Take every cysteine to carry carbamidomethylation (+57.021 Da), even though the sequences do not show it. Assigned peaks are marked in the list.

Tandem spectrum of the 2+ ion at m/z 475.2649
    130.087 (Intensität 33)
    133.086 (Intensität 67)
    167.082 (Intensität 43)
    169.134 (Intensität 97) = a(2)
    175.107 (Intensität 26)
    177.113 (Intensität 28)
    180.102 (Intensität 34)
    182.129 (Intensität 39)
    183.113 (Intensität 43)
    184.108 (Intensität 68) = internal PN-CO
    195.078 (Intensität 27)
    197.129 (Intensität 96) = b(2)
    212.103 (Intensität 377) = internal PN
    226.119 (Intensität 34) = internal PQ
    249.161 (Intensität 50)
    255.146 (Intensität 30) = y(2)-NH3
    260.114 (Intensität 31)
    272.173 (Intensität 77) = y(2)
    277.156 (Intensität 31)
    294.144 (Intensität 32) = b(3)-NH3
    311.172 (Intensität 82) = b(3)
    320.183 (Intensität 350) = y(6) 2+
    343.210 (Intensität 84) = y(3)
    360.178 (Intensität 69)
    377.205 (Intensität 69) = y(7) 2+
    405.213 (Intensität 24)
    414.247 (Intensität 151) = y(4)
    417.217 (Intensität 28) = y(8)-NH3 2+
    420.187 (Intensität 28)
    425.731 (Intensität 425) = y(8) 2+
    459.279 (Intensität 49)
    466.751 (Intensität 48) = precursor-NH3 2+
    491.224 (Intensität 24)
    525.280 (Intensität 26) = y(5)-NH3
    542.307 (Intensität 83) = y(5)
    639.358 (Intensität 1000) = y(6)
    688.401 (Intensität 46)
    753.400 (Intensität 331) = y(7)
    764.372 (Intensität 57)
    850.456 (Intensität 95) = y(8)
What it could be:
1) VPNPQAAPR | 99%
Calculated monoisotopic mass: 948.5141 Da
Source protein: Enhancer of filamentation 1 (NEDD9, Q14511)
Protein's organism: Homo sapiens
Measured neutral mass: 948.515 Da
Stretches of unproven order: P8-R9

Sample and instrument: Sampled organism(s): Homo sapiens. Dissociation method: HCD.